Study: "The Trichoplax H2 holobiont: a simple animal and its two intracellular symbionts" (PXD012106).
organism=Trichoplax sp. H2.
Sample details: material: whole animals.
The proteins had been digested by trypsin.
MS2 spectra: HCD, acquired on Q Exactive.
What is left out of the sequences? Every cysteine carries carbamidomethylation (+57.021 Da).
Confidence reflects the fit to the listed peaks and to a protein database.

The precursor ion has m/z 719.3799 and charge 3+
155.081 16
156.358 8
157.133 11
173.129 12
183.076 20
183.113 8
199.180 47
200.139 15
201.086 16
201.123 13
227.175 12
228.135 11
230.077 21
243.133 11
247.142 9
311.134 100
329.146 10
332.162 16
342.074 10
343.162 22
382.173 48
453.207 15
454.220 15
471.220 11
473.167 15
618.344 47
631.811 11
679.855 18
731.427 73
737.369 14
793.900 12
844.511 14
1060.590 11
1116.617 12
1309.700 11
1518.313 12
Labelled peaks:
ion	m/z
y5	618.34
y6	731.43
y7	844.51
y10	1116.62
b2	201.09
b3	329.15
b5	471.22
b2-18	183.08
b3-18	311.13
b4-18	382.17
b5-18	453.21
internal-LL-28	199.18
internal-NL-28	200.14
internal-LL	227.18
internal-NL	228.14
internal-DN	230.08
internal-LE	243.13
internal-IDN	343.16
Proposed sequence: EAQAAIDNLNGTNLLEQTIK 0.90
Modifications: none
Molecular formula: C91H154N26O34
Intensity explained: 69%
Cleavages seen: 7 of 19
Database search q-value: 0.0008
Precursor neutral mass: 2155.118 Da
Residues the ladder does not order: E1-A2, I6-N10, G11-N13, E16-K20